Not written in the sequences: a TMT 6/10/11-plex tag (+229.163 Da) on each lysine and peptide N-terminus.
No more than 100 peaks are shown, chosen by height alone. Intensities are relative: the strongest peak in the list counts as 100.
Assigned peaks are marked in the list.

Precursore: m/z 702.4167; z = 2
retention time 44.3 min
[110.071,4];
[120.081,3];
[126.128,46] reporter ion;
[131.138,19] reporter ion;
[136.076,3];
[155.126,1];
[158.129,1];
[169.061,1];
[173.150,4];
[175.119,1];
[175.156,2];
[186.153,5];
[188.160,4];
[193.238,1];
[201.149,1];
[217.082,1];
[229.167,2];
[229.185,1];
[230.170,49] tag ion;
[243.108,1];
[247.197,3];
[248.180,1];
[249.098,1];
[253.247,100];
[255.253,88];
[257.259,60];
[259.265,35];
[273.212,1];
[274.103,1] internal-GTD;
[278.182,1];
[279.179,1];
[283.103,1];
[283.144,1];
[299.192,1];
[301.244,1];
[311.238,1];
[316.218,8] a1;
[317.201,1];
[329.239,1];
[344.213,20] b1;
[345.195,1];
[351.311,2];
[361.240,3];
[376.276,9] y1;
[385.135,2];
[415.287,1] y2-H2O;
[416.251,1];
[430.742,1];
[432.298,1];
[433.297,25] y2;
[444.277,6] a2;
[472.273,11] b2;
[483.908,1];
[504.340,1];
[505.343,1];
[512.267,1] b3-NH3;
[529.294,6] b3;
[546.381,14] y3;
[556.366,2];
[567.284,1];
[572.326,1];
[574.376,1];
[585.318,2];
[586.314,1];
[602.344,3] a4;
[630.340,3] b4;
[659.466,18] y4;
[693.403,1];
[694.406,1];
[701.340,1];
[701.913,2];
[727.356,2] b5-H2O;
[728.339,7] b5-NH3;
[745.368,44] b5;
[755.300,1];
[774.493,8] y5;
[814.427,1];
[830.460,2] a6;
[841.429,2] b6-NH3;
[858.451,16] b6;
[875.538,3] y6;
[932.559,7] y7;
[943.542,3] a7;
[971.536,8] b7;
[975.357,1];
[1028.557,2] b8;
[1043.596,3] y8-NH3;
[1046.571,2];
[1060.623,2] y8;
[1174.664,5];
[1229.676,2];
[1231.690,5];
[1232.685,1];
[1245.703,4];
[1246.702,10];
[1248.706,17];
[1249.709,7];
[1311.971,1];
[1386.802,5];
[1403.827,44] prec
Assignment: NQGTDLLGK
Chance of being right: 99%
Alternatives: nothing close
PTMs: only the fixed ones; Molecular formula: C55[13C]8H108N14[15N]2O19; Theoretical neutral mass: 1402.8186 Da; Error: +0.2 ppm; Bonds covered: 8 of 8; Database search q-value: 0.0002; Protein match: glutathione transferase (KIW84_055426, A0A9D5AFS8); Protein positions: 69-77; Organism: Pisum sativum; Observed mass: 1402.819 Da

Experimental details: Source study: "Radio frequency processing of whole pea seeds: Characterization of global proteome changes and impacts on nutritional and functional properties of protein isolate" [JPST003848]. Species: Lathyrus oleraceus subsp. oleraceus. Recorded for this sample: material: seed protein isolate. For digestion, trypsin was used. The peptides were measured on Q Exactive.